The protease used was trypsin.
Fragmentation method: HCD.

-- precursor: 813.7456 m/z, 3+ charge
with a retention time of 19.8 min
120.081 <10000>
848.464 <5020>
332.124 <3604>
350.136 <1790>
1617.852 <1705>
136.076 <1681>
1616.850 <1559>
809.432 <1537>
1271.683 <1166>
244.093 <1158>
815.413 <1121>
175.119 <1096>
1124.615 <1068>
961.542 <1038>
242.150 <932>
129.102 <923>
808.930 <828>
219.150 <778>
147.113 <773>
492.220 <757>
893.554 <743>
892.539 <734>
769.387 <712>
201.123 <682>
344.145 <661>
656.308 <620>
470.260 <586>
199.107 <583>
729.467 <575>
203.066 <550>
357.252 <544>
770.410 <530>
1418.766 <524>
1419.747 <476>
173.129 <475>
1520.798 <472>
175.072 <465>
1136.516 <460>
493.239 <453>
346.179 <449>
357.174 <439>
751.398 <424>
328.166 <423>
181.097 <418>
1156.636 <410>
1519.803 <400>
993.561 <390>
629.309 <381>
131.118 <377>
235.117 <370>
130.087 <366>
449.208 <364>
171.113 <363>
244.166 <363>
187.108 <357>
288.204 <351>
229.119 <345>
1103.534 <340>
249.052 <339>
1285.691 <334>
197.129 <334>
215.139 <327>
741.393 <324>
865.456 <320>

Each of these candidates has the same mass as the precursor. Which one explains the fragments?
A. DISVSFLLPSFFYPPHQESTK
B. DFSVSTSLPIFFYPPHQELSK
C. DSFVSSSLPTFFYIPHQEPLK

Option C, DSFVSSSLPTFFYIPHQEPLK. Matched b and y ions: 2 for A, 5 for B and 15 for C.

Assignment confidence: 0.99
Assigned peaks:
120.081: imm(F)
848.464: y7+
332.124: b3-H2O+
350.136: b3+
1617.852: y13+ isotope
136.076: imm(Y)
1616.850: y13+
809.432: y13++ isotope
1271.683: y10+
1124.615: y9+
961.542: y8+
129.102: y1-H2O+
808.930: y13++
147.113: y1+
492.220: int(PHQE)
201.123: int(SL)
656.308: int(PTFFY)
199.107: int(PT)
203.066: b2+
357.252: y3+
1418.766: y11+
173.129: int(SL-CO)
1520.798: y12+ isotope
175.072: a2+
346.179: int(PTF)
751.398: y6+
328.166: int(PTF-H2O)
181.097: int(PT-H2O)
1519.803: y12+
130.087: y1-NH3+
449.208: b4+
171.113: int(PT-CO)
187.108: int(VS)
865.456: y14++